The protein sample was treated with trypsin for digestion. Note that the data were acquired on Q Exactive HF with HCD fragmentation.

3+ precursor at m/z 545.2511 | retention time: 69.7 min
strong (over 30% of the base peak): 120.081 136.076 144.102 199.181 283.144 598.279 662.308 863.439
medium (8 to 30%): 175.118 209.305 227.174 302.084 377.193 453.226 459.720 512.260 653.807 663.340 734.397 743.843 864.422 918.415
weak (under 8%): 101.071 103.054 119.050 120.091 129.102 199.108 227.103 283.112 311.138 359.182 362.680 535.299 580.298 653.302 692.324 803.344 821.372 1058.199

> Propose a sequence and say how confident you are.
- FYQGDIADRDFMR | very high, 99%

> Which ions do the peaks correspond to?
mz,ion
101.071,imm(Q)
120.081,imm(F)
136.076,imm(Y)
175.118,y_1
283.144,a_2
311.138,b_2
362.680,y_5^2+
453.226,y_3
598.279,y_10^2+
653.302,y_11-18^2+
662.308,y_11^2+
743.843,y_12^2+
821.372,y_6-18

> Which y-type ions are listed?
y1, y3, y5, y10, y11 and y12.

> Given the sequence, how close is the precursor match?
theoretical_mz=545.2524; error=-2.4 ppm.